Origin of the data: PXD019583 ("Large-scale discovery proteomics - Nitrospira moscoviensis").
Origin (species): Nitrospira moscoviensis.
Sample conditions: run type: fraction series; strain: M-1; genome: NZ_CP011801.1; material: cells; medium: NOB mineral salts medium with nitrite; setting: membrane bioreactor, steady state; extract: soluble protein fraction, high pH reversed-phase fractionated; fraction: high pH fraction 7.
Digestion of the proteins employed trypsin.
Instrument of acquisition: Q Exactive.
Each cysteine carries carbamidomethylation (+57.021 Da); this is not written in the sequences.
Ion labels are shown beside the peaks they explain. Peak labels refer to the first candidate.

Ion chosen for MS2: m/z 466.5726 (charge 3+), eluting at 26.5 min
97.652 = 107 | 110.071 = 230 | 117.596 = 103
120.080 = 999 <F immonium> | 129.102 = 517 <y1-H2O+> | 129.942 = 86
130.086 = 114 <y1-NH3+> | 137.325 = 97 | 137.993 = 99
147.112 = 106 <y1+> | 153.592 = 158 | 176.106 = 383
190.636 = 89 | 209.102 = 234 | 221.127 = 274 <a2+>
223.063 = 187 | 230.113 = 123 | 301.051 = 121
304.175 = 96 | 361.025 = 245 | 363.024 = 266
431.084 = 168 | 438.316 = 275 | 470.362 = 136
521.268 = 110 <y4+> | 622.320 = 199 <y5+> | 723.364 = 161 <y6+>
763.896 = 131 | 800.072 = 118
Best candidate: FTQQGLTTMKDK
Certainty: 0.90
Competing matches: -
PTMs: none | Chemical formula: C60H100N16O20S | Monoisotopic mass: 1396.7021 Da | Mass error: -4.3 ppm | Share of listed intensity explained: 42% | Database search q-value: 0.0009 | Protein's organism: Nitrospira moscoviensis | Precursor neutral mass: 1396.696 Da | Residues the ladder does not order: F1-L6, M9-D11